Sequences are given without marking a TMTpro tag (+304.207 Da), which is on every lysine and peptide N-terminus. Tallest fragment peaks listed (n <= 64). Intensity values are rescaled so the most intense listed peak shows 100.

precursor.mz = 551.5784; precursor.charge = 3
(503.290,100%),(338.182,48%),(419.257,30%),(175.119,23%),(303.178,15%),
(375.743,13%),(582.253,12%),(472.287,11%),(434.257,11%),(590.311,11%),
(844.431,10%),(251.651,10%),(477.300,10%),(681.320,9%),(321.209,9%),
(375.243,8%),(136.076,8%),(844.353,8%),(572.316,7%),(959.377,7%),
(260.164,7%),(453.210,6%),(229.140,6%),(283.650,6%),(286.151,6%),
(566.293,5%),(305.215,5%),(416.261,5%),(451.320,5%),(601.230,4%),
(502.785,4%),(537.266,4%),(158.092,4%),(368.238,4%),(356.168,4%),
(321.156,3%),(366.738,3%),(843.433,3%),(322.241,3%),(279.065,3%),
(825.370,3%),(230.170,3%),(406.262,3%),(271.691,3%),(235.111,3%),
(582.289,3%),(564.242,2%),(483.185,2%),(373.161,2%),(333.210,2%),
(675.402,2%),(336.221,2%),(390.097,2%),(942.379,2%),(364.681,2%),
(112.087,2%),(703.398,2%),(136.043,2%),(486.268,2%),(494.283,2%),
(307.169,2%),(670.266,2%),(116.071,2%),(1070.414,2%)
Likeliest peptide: NM(+15.99)QDM(+31.99)VEDYR, probability 0.90
PTMs: oxidation on M2 and dioxidation on M5 | Chemical formula: C60[13C]7H106N16[15N]2O26S2 | Theoretical neutral mass: 1651.7143 Da | Error: -0.5 ppm | Backbone bonds with an ion: 9 of 9 | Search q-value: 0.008 | Source protein: Keratin, type II cytoskeletal 1 (KRT1, P04264) | Organism: Homo sapiens
Peaks accounted for: {"imm R-NH3": 112.087, "imm Y": 136.076, "y1-NH3+": 158.092, "y1+": 175.119, "whole tag": 305.215, "y2-NH3+": 321.156, "y2+": 338.182, "b1+": 419.257, "y3+": 453.210, "y4-H2O+": 564.242, "b2+": 566.293, "y4+": 582.253, "y5+": 681.320, "y6+": 844.353, "y7+": 959.377, "y8-NH3+": 1070.414}

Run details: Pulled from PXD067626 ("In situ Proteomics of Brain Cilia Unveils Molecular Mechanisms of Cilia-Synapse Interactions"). The origin of the sample is Mus musculus. Protein cleavage by trypsin. MS/MS fragmentation: HCD.